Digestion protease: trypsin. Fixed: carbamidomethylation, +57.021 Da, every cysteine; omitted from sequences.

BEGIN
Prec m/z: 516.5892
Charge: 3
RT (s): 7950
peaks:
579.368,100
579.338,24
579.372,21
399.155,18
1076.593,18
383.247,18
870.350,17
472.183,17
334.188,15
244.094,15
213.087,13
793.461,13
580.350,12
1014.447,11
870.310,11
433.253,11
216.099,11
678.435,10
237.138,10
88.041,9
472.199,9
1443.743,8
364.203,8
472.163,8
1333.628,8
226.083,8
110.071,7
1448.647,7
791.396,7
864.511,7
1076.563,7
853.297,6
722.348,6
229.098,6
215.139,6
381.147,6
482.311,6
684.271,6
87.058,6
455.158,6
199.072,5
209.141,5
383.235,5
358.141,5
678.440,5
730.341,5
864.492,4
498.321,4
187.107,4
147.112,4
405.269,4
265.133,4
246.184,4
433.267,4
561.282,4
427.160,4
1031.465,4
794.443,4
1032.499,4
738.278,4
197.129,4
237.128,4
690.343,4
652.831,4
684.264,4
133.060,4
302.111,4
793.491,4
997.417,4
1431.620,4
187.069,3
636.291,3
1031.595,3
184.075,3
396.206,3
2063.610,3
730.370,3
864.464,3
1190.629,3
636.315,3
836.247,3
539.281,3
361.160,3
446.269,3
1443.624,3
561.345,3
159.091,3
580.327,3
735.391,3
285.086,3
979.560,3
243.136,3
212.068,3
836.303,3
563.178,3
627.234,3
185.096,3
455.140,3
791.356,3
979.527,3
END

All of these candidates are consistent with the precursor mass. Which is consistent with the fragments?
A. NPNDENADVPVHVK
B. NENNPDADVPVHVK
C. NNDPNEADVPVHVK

Answer: B

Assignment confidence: confident, 99%
Fragment matches: a1 87.058, imm D 88.041, imm H 110.071, y1 147.112, a2 216.099, b2-H2O 226.083, b2 244.094, y2 246.184, PVH internal 334.188, b3 358.141, y3 383.235, PDAD internal 399.155, VPVH internal 433.253, b4-NH3 455.158, b4 472.183, y4 482.311, y5 579.368, y12(2+) 652.831, y6 678.435, b6 684.264, b7-NH3 738.278, y7 793.461, b8-NH3 853.297, y8 864.492, b8 870.310, y9 979.527, y10 1076.563, y11 1190.629